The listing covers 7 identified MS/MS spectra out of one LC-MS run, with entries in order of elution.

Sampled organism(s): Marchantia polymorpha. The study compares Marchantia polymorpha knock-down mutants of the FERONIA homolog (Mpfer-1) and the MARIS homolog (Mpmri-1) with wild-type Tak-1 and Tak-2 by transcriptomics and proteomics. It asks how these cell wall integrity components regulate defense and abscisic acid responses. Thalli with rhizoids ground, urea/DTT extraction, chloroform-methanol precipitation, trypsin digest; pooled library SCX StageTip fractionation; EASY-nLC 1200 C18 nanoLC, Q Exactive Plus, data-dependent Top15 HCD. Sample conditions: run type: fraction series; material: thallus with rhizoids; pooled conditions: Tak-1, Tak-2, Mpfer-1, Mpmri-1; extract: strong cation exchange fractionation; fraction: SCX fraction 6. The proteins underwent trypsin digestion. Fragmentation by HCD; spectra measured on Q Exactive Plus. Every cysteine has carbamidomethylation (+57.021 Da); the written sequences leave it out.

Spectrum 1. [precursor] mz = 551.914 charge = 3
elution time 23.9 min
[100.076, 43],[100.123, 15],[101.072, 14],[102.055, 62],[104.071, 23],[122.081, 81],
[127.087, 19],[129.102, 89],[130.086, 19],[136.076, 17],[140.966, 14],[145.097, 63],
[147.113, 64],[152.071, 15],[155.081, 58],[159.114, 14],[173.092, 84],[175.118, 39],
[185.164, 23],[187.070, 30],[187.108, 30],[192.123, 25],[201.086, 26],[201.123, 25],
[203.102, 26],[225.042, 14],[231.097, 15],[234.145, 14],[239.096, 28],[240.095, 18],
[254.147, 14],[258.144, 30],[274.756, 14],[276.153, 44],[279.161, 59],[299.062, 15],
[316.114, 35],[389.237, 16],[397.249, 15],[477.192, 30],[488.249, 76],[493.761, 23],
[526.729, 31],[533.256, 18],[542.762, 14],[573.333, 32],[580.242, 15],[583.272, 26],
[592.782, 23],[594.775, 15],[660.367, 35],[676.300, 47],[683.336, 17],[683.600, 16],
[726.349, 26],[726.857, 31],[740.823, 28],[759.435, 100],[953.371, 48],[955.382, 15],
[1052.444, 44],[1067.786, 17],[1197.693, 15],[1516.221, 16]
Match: ATEGEIVCDKNCEK picked at isotope +1
Chance of being right: 99%
Competing matches: none close
Modifications: only the fixed ones; Chemical formula: C65H109N19O27S2; Calculated mass: 1651.7182 Da; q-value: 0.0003; Stretches of unproven order: A1-T2, G4-E5, C8-C12
Peak annotations: 147.113 y1; 276.153 y2; 953.371 y7; 477.192 y7 2+; 1052.444 y8; 526.729 y8 2+; 583.272 y9 2+; 676.300 y11 2+; 740.823 y12 2+; 173.092 b2; 129.102 y1-H2O; 130.086 y1-NH3; 258.144 y2-H2O; 155.081 b2-H2O; 145.097 a2; 316.114 internal-EGE; 102.055 imm(E)

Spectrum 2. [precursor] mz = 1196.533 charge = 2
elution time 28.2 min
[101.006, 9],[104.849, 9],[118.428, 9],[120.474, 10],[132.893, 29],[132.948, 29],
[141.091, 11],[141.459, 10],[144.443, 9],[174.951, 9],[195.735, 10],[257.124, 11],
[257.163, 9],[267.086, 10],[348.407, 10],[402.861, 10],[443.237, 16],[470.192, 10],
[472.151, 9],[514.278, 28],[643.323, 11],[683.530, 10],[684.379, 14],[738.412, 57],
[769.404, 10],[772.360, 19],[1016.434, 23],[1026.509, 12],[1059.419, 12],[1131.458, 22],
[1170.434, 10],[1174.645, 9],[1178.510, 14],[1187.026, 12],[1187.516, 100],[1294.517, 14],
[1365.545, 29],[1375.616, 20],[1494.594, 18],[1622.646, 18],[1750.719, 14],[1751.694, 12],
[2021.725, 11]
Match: KQQQQQQEAYDEDEEAGGGPR picked at isotope +1
Chance of being right: 99%
Competing matches: none close
Modifications: none; Chemical formula: C96H147N31O41; Calculated mass: 2390.0371 Da; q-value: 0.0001; Stretches of unproven order: K1-Q2, E12-D13, G17-R21
Peak annotations: 443.237 y5; 514.278 y6; 643.323 y7; 772.360 y8; 1016.434 y10; 1131.458 y11; 1294.517 y12; 1365.545 y13; 1494.594 y14; 1622.646 y15; 1750.719 y16; 257.163 b2; 769.404 b6; 1026.509 b8; 1375.616 b11; 1059.419 y19-NH3 2+; 1187.026 p-H2O 2+; 1187.516 p-NH3 2+; 257.124 internal-QQ

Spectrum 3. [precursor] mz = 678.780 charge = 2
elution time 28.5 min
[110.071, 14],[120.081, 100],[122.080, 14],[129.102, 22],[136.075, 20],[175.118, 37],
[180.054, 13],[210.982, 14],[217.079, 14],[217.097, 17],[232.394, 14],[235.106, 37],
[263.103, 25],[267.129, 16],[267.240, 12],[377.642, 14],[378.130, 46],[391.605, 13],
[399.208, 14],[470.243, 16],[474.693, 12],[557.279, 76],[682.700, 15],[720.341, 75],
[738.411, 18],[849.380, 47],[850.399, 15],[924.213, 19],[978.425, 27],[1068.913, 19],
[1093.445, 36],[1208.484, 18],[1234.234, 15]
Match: FDDEEYSASHR picked at isotope +1
Chance of being right: 99%
Competing matches: none close
Modifications: none; Chemical formula: C57H78N16O23; Calculated mass: 1354.5426 Da; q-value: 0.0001; Stretches of unproven order: S9-H10
Peak annotations: 175.118 y1; 399.208 y3; 470.243 y4; 557.279 y5; 720.341 y6; 849.380 y7; 978.425 y8; 1093.445 y9; 1208.484 y10; 263.103 b2; 378.130 b3; 235.106 a2; 110.071 imm(H); 120.081 imm(F); 136.075 imm(Y)

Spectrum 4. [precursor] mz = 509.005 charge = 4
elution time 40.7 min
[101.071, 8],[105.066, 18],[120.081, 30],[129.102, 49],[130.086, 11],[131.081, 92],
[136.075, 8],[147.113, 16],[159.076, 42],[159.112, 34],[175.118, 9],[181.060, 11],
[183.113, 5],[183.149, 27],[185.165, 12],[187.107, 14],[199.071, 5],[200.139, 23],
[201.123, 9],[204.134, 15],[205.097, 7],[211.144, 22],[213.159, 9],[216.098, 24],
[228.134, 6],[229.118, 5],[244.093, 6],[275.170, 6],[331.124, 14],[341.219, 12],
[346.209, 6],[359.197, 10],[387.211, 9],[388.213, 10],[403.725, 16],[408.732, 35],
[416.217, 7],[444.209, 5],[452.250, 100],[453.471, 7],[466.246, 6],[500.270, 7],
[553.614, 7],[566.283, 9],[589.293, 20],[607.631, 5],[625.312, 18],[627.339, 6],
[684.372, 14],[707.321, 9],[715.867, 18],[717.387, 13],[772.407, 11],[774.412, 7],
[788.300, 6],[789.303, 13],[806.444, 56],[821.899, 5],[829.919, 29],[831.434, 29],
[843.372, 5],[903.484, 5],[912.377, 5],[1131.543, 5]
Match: SASQDLGNKAEDVKDQAAGK picked at isotope +1
Chance of being right: 99%
Competing matches: none close
Modifications: none; Chemical formula: C82H138N26O34; Calculated mass: 2030.9869 Da; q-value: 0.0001; Stretches of unproven order: S1-A2, S3-Q4, G7-K9, A10-E11, D15-Q16
Peak annotations: 147.113 y1; 204.134 y2; 275.170 y3; 346.209 y4; 589.293 y6; 717.387 y7; 359.197 y7 2+; 408.732 y8 2+; 466.246 y9 2+; 566.283 y11 2+; 715.867 y14 2+; 772.407 y15 2+; 829.919 y16 2+; 553.614 y16 3+; 625.312 y18 3+; 159.076 b2; 129.102 y1-H2O; 130.086 y1-NH3; 187.107 y2-NH3; 131.081 a2; 331.124 internal-SQD; 444.209 internal-SQDL; 101.071 imm(Q)

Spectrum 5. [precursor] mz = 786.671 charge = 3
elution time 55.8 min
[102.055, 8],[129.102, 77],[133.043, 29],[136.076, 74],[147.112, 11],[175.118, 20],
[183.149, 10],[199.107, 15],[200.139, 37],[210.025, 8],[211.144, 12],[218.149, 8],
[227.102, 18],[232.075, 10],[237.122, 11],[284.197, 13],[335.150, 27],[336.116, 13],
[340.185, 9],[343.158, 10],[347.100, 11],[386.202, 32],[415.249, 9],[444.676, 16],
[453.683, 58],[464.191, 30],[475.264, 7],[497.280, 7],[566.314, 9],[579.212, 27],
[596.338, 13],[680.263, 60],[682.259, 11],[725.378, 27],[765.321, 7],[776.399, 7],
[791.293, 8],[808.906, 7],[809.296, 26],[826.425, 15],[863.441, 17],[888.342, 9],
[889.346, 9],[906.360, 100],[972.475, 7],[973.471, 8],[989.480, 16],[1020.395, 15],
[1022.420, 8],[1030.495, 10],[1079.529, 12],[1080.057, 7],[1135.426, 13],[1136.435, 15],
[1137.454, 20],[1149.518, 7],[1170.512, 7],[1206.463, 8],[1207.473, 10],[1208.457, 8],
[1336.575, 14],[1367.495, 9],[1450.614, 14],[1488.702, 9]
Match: AKADPLETYCADNPETDECR picked at isotope +3
Chance of being right: 99%
Competing matches: none close
Modifications: only the fixed ones; Chemical formula: C95H147N27O39S2; Calculated mass: 2353.9791 Da; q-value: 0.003; Stretches of unproven order: A1-K2, A3-D4, P5-L6
Peak annotations: 175.118 y1; 335.150 y2; 464.191 y3; 579.212 y4; 680.263 y5; 809.296 y6; 906.360 y7; 453.683 y7 2+; 1020.395 y8; 1135.426 y9; 1206.463 y10; 200.139 b2; 386.202 b4; 596.338 b6; 725.378 b7; 826.425 b8; 989.480 b9; 1149.518 b10; 791.293 y6-H2O; 888.342 y7-H2O; 444.676 y7-H2O 2+; 765.321 b14-NH3 2+; 183.149 internal-PL-CO; 199.107 internal-PE-CO; 211.144 internal-PL; 227.102 internal-PE; 232.075 internal-CA; 340.185 internal-PLE; 347.100 internal-CAD; 102.055 imm(E); 133.043 imm(C(cam)); 136.076 imm(Y); 889.346 y7-H2O isotope; 1136.435 y9 isotope; 1207.473 y10 isotope

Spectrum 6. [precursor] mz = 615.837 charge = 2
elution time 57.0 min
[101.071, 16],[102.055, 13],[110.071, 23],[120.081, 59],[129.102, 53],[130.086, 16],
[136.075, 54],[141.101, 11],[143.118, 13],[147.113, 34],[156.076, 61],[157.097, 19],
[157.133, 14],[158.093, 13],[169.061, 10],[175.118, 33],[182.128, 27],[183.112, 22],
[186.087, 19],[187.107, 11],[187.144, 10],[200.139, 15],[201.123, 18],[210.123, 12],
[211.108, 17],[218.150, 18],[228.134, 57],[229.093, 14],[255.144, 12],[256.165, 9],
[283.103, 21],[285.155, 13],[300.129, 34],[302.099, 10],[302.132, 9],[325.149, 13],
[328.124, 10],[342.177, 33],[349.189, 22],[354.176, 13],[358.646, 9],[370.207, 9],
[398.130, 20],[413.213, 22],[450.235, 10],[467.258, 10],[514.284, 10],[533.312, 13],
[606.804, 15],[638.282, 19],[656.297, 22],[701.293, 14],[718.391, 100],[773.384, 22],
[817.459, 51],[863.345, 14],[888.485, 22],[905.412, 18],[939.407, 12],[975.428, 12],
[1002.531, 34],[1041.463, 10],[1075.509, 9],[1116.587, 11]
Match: INNAVGQALMAK picked at isotope +1
Chance of being right: 99%
Competing matches: none close
Modifications: none; Chemical formula: C52H92N16O16S; Calculated mass: 1228.6598 Da; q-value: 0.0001; Stretches of unproven order: G6-Q7, A8-L9
Peak annotations: 147.113 y1; 218.150 y2; 349.189 y3; 533.312 y5; 718.391 y7; 817.459 y8; 888.485 y9; 1002.531 y10; 1116.587 y11; 228.134 b2; 342.177 b3; 413.213 b4; 129.102 y1-H2O; 130.086 y1-NH3; 201.123 y2-NH3; 210.123 b2-H2O; 211.108 b2-NH3; 325.149 b3-NH3; 200.139 a2; 285.155 internal-NAV; 300.129 internal-NNA; 370.207 internal-GQAL; 101.071 imm(Q)

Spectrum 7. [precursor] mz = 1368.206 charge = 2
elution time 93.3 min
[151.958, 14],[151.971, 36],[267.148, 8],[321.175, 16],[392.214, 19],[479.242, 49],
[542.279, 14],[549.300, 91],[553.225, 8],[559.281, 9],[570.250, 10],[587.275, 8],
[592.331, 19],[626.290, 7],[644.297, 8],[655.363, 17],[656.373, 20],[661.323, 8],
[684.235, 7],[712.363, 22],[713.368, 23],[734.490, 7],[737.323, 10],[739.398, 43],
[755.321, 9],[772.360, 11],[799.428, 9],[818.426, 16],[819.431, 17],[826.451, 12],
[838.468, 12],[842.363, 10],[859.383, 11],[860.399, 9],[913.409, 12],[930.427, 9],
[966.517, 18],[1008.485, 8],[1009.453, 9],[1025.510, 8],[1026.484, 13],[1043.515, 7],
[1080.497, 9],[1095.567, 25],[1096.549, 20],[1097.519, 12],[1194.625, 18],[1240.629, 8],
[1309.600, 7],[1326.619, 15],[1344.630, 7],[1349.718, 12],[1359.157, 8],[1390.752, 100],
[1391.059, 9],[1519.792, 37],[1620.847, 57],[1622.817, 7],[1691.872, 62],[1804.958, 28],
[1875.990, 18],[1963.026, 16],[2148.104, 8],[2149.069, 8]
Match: TNNSGLGQSALATEPVVEQVFLSASSK picked at isotope +1
Chance of being right: 99%
Competing matches: none close
Modifications: none; Chemical formula: C117H192N32O43; Calculated mass: 2733.3821 Da; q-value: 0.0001; Stretches of unproven order: T1-L6, P15-V16, S25-K27
Peak annotations: 321.175 y3; 392.214 y4; 479.242 y5; 592.331 y6; 739.398 y7; 838.468 y8; 966.517 y9; 1095.567 y10; 1194.625 y11; 1390.752 y13; 1519.792 y14; 1620.847 y15; 1691.872 y16; 1804.958 y17; 1875.990 y18; 1963.026 y19; 2148.104 y21; 587.275 b6; 644.297 b7; 772.360 b8; 859.383 b9; 930.427 b10; 1043.515 b11; 1344.630 b14; 570.250 b6-NH3; 626.290 b7-H2O; 755.321 b8-NH3; 842.363 b9-NH3; 913.409 b10-NH3; 1025.510 b11-H2O; 1026.484 b11-NH3; 1096.549 b12-H2O; 1097.519 b12-NH3; 1326.619 b14-H2O; 1622.817 b17-NH3; 559.281 a6; 1359.157 p-NH3 2+